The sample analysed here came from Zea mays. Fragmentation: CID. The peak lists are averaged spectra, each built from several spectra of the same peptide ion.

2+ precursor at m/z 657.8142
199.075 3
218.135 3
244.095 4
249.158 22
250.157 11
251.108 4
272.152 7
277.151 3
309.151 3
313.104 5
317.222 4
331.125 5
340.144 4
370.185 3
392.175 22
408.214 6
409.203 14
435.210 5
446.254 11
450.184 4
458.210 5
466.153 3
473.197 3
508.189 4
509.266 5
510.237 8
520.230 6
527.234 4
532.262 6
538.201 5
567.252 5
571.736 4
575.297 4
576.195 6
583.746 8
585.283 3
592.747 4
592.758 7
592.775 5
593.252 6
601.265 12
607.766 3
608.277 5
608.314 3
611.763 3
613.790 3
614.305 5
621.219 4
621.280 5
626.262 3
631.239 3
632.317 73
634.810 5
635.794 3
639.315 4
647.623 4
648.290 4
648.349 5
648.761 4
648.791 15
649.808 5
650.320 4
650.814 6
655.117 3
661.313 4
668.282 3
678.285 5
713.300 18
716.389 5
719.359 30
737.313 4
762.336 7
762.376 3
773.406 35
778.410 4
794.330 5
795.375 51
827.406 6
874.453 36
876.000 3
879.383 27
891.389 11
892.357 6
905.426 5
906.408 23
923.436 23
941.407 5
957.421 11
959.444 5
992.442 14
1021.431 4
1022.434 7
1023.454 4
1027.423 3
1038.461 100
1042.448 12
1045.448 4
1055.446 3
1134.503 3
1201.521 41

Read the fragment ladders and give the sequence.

The neutral mass of the precursor (m/z 657.8142, 2+) is 1313.614 Da.

y-ion series, C-terminus onward, starting at 19.018 (water plus a proton):
y ion 446.254: +427.236 = a gap (residues unknown)
y ion 575.297: +129.043 = E
y ion 632.317: +57.020 = G
y ion 795.375: +163.058 = Y
y ion 923.436: +128.061 = Q
y ion 1038.461: +115.025 = D
y ion 1201.521: +163.060 = Y
Delta mass, final y ion to intact peptide (MH+): 113.10 = L/I

Take a proton (1.007) as the start and read the b series from the N-terminus:
b2 277.151: +276.144 = a gap that could be L/I + Y
b3 392.175: +115.024 = D
b4 520.230: +128.055 = Q

The steps fix LYDQYGE<427.236>, where a mass stands for residues that they leave open. I and L are not distinguished.

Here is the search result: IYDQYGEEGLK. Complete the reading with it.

EGLK accounts for the 427.236 gap (calc. 427.243).
The peptide's calculated mass is 1313.614 Da.

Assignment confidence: 99%
Annotated peaks:
y9	1038.461
y6	632.317
y7	795.375
y10	1201.521
y8-NH3	906.408
y8	923.436
a2	249.158
b3	392.175
y10^2	601.265
y4	446.254
y10-NH3^2	592.758
y10-NH3^2 iso1	593.252
b4	520.230
y6-H2O	614.305
y8-H2O	905.426
y9-NH3	1021.431
y5	575.297
b2	277.151